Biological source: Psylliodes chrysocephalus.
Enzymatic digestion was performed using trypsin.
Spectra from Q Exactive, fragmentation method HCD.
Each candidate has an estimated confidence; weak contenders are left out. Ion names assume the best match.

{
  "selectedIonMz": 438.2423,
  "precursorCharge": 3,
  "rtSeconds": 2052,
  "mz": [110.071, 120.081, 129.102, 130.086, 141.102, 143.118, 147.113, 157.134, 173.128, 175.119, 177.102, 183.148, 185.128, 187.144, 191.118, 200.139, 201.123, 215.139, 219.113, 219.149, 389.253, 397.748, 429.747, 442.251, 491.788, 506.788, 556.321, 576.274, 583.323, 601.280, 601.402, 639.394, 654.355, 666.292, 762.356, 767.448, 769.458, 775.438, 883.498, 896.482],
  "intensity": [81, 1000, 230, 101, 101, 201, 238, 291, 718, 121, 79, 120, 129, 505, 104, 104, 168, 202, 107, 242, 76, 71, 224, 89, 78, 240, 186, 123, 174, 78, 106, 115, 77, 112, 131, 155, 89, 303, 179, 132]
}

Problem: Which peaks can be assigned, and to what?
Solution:
y1 +R: 175.12
y3 +LT: 389.25
y5 +HL: 639.39
y6 +Q: 767.45
y10^2: 583.32
a2: 177.10
Imm-H: 110.07
Imm-F: 120.08

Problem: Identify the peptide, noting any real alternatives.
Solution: FGNNLQHLLTR
Probability: 99%

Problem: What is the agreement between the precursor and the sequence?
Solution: A theoretical m/z of 438.2422 puts the error at +0.2 ppm.

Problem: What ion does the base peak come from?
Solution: m/z 120.081 = Imm-F; the immonium ion of phenylalanine.

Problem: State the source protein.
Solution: Peptidase M3A/M3B catalytic domain-containing protein (PSYICH_LOCUS12174, A0A9P0CY59), residues 511 to 521.